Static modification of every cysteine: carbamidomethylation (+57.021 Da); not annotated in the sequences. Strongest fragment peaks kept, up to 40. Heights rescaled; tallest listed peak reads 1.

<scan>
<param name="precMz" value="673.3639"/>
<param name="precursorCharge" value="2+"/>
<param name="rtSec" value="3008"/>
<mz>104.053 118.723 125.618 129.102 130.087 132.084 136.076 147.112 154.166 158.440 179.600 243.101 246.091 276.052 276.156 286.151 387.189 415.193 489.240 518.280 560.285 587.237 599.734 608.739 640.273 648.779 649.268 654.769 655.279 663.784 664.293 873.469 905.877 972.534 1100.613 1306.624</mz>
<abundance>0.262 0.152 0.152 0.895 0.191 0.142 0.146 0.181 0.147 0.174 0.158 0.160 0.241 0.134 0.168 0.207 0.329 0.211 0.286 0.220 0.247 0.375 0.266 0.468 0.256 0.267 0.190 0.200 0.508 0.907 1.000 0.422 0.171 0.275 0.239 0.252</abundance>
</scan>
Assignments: y1 +K at 147.11; y2 +E at 276.16; y4 +LE at 518.28; y7 +NQL at 873.47; y8 +V at 972.53; y9 +K at 1100.61; b2 +MN at 246.09; y1-H2O at 129.10; y1-NH3 at 130.09; y3-H2O at 387.19; M immonium at 104.05
Interpretation: MNKVNQLLEEK (confidence 99%)
Precursor mass error: +4.5 ppm
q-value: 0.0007
Neutral mass: 1344.713 Da
Order not shown by the fragments: M1-N2, N5-L7, L8-E9

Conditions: Organism(s): Bacillus atrophaeus ATCC 9372. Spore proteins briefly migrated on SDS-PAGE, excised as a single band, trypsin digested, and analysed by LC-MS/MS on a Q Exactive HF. The sample was digested using trypsin. These spectra were measured on Q Exactive HF.